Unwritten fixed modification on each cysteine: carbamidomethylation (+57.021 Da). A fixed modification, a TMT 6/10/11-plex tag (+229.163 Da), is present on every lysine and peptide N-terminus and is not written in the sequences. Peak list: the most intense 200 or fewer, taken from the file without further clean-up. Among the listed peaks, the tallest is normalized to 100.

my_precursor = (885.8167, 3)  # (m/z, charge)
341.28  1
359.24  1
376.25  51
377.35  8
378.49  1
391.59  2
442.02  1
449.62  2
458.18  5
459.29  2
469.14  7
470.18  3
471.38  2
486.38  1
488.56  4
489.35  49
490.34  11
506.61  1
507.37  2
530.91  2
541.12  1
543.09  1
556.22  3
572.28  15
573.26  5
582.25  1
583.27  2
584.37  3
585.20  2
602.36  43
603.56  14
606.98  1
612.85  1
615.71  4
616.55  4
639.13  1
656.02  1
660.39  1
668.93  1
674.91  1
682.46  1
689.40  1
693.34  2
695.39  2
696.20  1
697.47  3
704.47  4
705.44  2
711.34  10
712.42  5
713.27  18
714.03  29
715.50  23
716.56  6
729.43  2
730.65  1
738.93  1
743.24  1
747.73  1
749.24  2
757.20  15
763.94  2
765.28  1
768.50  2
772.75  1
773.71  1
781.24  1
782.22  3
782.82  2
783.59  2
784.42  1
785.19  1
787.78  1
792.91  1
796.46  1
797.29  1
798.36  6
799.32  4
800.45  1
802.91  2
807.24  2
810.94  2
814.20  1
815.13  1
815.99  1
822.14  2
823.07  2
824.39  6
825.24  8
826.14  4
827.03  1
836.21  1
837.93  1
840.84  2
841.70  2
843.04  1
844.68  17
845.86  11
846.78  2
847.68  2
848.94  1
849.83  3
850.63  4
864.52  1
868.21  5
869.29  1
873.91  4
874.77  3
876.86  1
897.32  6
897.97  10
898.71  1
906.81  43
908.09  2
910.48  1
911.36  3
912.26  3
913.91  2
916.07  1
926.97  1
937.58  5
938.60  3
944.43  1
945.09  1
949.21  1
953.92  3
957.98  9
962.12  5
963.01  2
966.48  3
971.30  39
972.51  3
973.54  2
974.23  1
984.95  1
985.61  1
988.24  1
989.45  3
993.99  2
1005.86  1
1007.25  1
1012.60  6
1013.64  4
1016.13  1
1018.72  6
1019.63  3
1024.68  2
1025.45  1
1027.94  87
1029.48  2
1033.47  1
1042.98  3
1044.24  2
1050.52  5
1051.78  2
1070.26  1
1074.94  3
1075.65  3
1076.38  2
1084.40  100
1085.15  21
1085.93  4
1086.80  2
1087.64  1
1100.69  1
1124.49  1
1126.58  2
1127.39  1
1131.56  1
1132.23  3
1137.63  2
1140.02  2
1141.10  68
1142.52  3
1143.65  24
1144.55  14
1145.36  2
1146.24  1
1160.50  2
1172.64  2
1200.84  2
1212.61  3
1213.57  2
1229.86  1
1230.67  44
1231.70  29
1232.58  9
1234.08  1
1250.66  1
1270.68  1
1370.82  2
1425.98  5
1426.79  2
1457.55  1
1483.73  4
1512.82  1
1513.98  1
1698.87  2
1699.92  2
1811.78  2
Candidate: VENPLDDMSPQDQLEIILK
Posterior probability: 99%
Modified residues: only the fixed ones
Theoretical neutral mass: 2654.4243 Da
Protein match: Chaperone DnaJ-domain superfamily protein (PAPYR_4884, A0ABQ8UNL9)
Residues: 71-89
Order not shown by the fragments: V1-E2, P4-L5, P10-Q11, D12-Q13
Peaks accounted for: 376.25 (y1), 489.35 (y2), 602.36 (y3), 715.50 (y4), 844.68 (y5), 957.98 (y6), 1200.84 (y8), 1425.98 (y10), 713.27 (y10^2+), 757.20 (y11^2+), 937.58 (y14^2+), 458.18 (b2), 572.28 (b3), 1012.60 (b7), 1143.65 (b8), 1230.67 (b9), 906.81 (b14^2+), 971.30 (b15^2+), 1027.94 (b16^2+), 1084.40 (b17^2+), 1126.58 (b8-NH3), 1212.61 (b9-H2O), 377.35 (y1 isotope), 459.29 (b2 isotope), 490.34 (y2 isotope), 573.26 (b3 isotope), 603.56 (y3 isotope), 716.56 (y4 isotope), 845.86 (y5 isotope), 1013.64 (b7 isotope), 1127.39 (b8-NH3 isotope), 1144.55 (b8 isotope), 1213.57 (b9-H2O isotope), 1231.70 (b9 isotope), 1426.79 (y10 isotope)

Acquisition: Organism: Paratrimastix pyriformis. Recorded for this sample: material: cells; tmt channels: differential centrifugation subcellular fractions (LOPIT). Digested with trypsin. Fragmentation was carried out by CID, with Orbitrap Fusion as the instrument. The fragment scans are low resolution (about ±0.5 m/z).